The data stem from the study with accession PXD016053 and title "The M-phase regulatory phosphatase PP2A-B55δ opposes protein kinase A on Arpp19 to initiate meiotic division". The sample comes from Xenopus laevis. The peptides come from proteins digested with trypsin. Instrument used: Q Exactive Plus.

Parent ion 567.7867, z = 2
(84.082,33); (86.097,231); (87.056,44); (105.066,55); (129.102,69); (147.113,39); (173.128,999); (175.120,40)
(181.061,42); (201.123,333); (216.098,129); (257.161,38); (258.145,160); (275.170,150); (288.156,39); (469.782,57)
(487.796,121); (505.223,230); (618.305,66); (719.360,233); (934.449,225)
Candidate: SLSQTIDDQK
Estimated probability: 99%
Modifications: none | Share of listed intensity explained: 89% | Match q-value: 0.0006 | Observed mass: 1133.559 Da
Annotation: 84.082 (imm(K-NH3)); 86.097 (imm(L/I)); 129.102 (y1-H2O); 147.113 (y1); 173.128 (a2); 201.123 (b2); 216.098 (internal-SQ); 257.161 (y2-H2O); 258.145 (y2-NH3); 275.170 (y2); 288.156 (b3); 505.223 (y4); 618.305 (y5); 719.360 (y6); 934.449 (y8)